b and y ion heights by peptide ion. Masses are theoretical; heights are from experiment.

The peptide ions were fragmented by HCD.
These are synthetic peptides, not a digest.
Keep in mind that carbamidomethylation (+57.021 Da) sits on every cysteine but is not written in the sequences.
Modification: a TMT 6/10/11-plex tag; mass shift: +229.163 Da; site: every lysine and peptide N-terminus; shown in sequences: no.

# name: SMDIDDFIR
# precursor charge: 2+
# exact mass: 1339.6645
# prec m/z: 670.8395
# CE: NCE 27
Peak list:
175.119;50(y1+) 435.271;75(y3+) 550.298;75(y4+)
563.270;75(b3+) 778.409;50(y6+) 791.381;75(b5+)
906.408;100(b6+) 1053.476;25(b7+)
END

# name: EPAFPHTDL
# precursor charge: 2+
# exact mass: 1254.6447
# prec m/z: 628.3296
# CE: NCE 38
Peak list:
247.129;2(y2+) 348.177;1(y3+) 359.213;27(b1+)
454.745;12(b6++) 456.266;4(b2+) 485.235;5(y4+)
505.269;5(b7++) 527.303;46(b3+) 562.782;11(b8++)
582.288;8(y5+) 674.371;100(b4+) 771.424;3(b5+)
897.446;1(y8+) 908.483;2(b6+)
END

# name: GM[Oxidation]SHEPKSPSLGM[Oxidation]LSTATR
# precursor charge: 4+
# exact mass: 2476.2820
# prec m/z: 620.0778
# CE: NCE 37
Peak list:
175.119;22(y1+) 276.167;3(y2+) 329.663;69(b4++)
347.204;14(y3+) 394.184;66(b5++) 398.205;5(y7++)
442.710;5(b6++) 443.573;14(b8+++) 448.251;42(y4+)
504.934;17(b10+++) 521.259;12(b3+) 535.283;100(y5+)
542.629;9(b11+++) 561.636;39(b12+++) 564.317;5(y14+++)
610.648;28(b13+++) 621.339;12(b7++) 648.367;62(y6+)
658.318;16(b4+) 664.855;12(b8++) 756.898;6(b10++)
787.361;17(b5+) 795.403;11(y7+) 813.440;14(b11++)
841.950;16(b12++) 845.972;47(y14++) 852.424;27(y8+)
965.508;5(y9+)
END

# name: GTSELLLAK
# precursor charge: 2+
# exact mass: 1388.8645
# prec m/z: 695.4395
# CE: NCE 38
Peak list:
287.192;27(b1+) 376.276;92(y1+) 388.239;27(b2+)
447.313;93(y2+) 475.271;21(b3+) 560.397;72(y3+)
604.314;98(b4+) 673.481;41(y4+) 717.398;98(b5+)
786.565;26(y5+) 830.482;100(b6+) 915.608;11(y6+)
943.566;52(b7+) 1002.640;11(y7+) 1014.603;25(b8+)
1103.687;6(y8+)
END

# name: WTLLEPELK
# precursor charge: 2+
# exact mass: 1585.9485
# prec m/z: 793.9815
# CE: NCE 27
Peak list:
416.250;33(b1+) 715.455;100(y4+) 743.465;33(b4+)
844.498;33(y5+) 872.508;67(b5+)
END